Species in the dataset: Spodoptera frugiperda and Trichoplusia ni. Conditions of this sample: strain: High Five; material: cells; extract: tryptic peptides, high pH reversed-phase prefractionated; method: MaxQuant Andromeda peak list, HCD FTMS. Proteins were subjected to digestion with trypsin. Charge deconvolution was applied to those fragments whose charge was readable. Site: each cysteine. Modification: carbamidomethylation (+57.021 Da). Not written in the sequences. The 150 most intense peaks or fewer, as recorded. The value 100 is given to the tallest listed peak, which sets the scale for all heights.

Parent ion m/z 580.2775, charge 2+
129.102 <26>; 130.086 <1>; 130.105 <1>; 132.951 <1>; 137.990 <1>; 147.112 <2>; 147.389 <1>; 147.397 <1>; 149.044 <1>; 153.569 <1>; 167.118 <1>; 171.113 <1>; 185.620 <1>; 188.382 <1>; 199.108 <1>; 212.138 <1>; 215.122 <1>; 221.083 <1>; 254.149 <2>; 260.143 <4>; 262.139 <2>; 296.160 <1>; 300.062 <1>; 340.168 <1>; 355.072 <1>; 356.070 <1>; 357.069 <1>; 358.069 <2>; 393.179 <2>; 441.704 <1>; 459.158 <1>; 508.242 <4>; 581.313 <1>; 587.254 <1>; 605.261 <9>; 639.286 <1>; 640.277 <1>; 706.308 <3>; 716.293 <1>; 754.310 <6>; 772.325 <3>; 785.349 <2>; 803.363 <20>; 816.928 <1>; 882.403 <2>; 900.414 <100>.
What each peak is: 147.11 -> y1 | 262.14 -> y2 | 393.18 -> y3 | 605.26 -> y5 | 706.31 -> y6 | 803.36 -> y7 | 900.41 -> y8 | 260.14 -> b2 | 129.10 -> y1-H2O | 130.09 -> y1-NH3 | 587.25 -> y5-H2O | 785.35 -> y7-H2O | 882.40 -> y8-H2O | 441.70 -> y8-H2O++ | 340.17 -> b3-NH3 | 171.11 -> int(PT-CO) | 199.11 -> int(PT) | 296.16 -> int(PPT) | 459.16 -> int(PDMD) | 508.24 -> int(PPTPD) | 130.11 -> y1-H2O M+1
Best hit: MKPPTPDMDK
Estimated confidence: 0.99
Lower-ranked matches: none in contention
Chemical formula: C49H82N12O16S2; Calculated monoisotopic mass: 1158.5413 Da; Intensity explained: 88%; Backbone bonds with an ion: 7 of 9; Stretches of unproven order: M1-K2, P6-D7